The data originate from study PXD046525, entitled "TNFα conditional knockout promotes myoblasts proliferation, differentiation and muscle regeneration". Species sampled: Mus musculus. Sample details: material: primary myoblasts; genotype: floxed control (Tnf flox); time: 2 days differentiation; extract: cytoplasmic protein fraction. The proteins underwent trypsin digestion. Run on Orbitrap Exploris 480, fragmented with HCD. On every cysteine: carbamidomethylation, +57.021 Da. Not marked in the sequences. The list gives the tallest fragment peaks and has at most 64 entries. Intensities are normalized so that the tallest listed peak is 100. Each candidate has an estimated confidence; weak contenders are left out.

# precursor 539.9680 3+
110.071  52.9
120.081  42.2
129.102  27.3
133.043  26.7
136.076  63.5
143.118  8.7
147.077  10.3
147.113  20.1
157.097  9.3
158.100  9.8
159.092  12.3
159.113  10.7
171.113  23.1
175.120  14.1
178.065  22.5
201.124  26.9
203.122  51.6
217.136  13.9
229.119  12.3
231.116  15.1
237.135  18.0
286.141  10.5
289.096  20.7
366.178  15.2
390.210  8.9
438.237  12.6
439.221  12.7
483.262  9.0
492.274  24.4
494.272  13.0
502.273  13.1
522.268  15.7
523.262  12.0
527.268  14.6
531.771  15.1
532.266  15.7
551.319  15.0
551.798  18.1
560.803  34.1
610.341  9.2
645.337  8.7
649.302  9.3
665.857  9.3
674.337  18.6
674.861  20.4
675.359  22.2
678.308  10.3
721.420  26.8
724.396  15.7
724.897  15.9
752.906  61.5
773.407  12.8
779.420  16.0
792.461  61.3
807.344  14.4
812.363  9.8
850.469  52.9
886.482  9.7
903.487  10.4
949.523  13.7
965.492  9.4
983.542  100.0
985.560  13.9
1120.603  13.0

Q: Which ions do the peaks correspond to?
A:
175.120: y1 +R
390.210: y3 +TN
527.268: y4 +H
674.337: y5 +F
773.407: y6 +V
886.482: y7 +L
983.542: y8 +P
492.274: y8++
1120.603: y9 +H
560.803: y9++
610.341: y10++ +V
674.861: y11++ +E
724.396: y12++ +V
483.262: y12+++
752.906: y13++ +G
502.273: y13+++
171.113: b2 +LG
551.798: y9-H2O++
665.857: y11-H2O++
143.118: a2
286.141: internal GVE
366.178: internal EVH
110.071: Imm-H
120.081: Imm-F
675.359: y11++ iso1
724.897: y12++ iso1

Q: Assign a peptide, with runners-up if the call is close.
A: {"LGVEVHPLVFHTNR": "secure"}